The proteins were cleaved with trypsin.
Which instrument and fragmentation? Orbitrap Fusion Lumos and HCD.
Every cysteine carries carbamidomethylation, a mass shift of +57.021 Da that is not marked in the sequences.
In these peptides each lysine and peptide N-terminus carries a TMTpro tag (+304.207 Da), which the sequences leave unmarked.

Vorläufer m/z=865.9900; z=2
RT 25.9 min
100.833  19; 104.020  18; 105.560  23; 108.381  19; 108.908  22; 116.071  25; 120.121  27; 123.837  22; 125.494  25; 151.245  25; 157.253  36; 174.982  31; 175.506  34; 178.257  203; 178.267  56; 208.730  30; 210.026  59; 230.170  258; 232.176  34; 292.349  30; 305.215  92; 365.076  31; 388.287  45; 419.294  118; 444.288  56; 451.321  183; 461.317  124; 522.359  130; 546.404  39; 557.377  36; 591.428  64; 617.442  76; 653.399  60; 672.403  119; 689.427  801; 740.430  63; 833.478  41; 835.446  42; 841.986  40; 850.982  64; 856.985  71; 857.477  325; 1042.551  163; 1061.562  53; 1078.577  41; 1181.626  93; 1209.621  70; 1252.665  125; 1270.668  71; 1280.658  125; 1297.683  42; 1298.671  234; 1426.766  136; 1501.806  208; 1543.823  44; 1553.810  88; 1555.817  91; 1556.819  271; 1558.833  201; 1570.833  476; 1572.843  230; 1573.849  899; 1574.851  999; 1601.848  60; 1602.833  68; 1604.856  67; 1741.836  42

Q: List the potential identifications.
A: RLDSGSASMAK
Reliability: 0.99

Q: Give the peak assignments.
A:
  305.215 cleaved tag
  451.321 y1
  461.317 b1
  522.359 y2
  546.404 a2
  557.377 b2-NH3
  653.399 y3
  672.403 b3-NH3
  689.427 b3
  740.430 y4
  833.478 b5
  856.985 p-H2O^2
  857.477 p-NH3^2
  1042.551 y8
  1061.562 b8-NH3
  1078.577 b8
  1181.626 a9
  1209.621 b9
  1252.665 y10-H2O
  1270.668 y10
  1280.658 b10

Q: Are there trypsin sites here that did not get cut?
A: Missed cleavages: 1; C-terminal to R1.

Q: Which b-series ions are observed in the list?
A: b1, b3, b5, b8, b9 and b10.